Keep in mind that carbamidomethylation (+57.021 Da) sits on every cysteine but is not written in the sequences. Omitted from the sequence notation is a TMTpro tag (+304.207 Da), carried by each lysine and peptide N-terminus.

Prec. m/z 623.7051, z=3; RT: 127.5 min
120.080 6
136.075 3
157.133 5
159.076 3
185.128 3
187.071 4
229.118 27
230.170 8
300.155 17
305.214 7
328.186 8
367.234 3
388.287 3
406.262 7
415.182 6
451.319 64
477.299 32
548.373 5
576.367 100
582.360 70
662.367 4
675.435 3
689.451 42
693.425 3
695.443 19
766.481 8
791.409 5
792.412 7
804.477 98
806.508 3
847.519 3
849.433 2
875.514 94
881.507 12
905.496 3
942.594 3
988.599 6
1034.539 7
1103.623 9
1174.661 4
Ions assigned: [(451.319, "y1 +K"), (582.360, "y2 +M"), (695.443, "y3 +L"), (766.481, "y4 +A"), (881.507, "y5 +D"), (406.262, "b1 +T"), (477.299, "b2 +A"), (576.367, "b3 +V"), (689.451, "b4 +L"), (804.477, "b5 +D"), (875.514, "b6 +A"), (988.599, "b7 +I"), (1103.623, "b8 +D"), (1174.661, "b9 +A"), (548.373, "a3"), (847.519, "a6"), (157.133, "int. AI-CO"), (159.076, "int. DA-CO"), (185.128, "int. AI"), (187.071, "int. DA"), (229.118, "int. LD"), (300.155, "int. LDA"), (328.186, "int. VLD"), (415.182, "int. DAID"), (305.214, "intact tag")]
What it could be:
#1 TAVLDAIDALMK | confident
Modifications: only the fixed ones
Chemical formula: C71[13C]14H147N15[15N]4O24S
Calculated mass: 1868.0938 Da
Backbone bonds with an ion: 11 of 11
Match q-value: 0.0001
Source protein: Ran GTPase-activating protein 1 (Rangap1, P46061)
Protein's organism: Mus musculus
Measured neutral mass: 1868.093 Da

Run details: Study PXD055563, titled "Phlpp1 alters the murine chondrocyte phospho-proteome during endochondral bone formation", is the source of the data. Material from Mus musculus was analysed. Recorded for this sample: material: chondrocytes; extract: total protein (unenriched); fraction: 04. The proteins underwent trypsin digestion. Mass spectrometer used: Orbitrap Fusion Lumos.